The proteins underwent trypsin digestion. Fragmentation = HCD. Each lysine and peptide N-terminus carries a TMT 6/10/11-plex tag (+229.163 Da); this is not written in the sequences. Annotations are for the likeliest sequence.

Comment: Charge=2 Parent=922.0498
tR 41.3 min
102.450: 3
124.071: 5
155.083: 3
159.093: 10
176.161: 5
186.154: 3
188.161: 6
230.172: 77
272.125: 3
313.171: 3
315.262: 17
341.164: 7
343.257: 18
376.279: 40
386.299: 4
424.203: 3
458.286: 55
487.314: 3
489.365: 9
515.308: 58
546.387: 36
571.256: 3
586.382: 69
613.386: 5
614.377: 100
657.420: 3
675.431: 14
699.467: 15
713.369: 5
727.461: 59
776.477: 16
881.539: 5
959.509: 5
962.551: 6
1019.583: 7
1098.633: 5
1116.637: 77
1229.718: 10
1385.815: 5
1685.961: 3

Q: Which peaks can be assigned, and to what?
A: y1 (376.279), y2 (489.365), y3 (546.387), y4 (675.431), y5 (776.477), y7 (1019.583), y8 (1116.637), y9 (1229.718), y11 (1385.815), b1 (343.257), b2 (458.286), b3 (515.308), b4 (614.377), b5 (727.461), b7 (881.539), y4-H2O (657.420), y8-H2O (1098.633), a1 (315.262), a3 (487.314), a4 (586.382), a5 (699.467), internal PG (155.083), internal DGV (272.125), internal PGW (341.164), internal PGWTE (571.256), imm W (159.093), cleaved tag (230.172)

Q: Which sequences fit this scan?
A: LDGVIPGWTEGLK [near certain]

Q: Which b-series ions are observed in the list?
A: b1, b2, b3, b4, b5 and b7.

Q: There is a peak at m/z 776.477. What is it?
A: The signal at m/z 776.477 is annotated y5: the last 5 residues (TEGLK), charge 1+.

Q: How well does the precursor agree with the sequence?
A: The mass error is +10.5 ppm, as the calculated m/z is 922.0401.

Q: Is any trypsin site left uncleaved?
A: None present.